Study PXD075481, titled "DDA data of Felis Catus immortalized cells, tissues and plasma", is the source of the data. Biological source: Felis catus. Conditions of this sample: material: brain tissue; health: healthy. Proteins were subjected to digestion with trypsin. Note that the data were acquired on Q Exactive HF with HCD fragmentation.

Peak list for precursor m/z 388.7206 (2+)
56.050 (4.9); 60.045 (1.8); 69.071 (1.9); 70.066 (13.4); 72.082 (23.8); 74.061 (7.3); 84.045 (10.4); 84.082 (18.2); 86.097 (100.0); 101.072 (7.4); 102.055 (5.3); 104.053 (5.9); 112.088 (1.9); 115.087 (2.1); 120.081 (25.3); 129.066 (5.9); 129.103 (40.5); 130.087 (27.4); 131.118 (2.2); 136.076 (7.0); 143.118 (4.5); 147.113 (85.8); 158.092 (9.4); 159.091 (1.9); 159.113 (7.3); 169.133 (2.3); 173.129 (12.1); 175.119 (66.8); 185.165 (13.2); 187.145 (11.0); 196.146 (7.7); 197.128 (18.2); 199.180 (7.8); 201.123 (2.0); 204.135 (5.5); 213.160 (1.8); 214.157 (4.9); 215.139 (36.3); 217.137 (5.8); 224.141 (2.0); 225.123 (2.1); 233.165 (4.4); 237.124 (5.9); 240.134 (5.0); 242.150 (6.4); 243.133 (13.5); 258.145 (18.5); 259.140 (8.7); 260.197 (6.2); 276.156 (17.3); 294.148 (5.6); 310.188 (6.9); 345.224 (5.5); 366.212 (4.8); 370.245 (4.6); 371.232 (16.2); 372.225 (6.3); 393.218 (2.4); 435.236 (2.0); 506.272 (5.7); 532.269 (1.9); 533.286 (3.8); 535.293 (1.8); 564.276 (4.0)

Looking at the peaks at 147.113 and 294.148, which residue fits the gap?
The residue matching the gap of 147.035 is methionine (M) with oxidation, residue mass 147.035.

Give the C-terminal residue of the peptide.
Lysine, K.

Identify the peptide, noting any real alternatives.
1. QIAAVM[Oxidation]K | 0.95

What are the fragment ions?
  86.097 L/I immonium
  147.113 y1
  129.103 y1-H2O
  130.087 y1-NH3
  72.082 V immonium
  84.082 K-NH3 immonium
  84.045 Q-NH3 immonium
  101.072 a1
  242.150 b2
  104.053 M immonium
  294.148 y2
  214.157 a2
  366.212 b4-H2O
  393.218 y3
  225.123 b2-NH3
  224.141 b2-H2O
  535.293 y5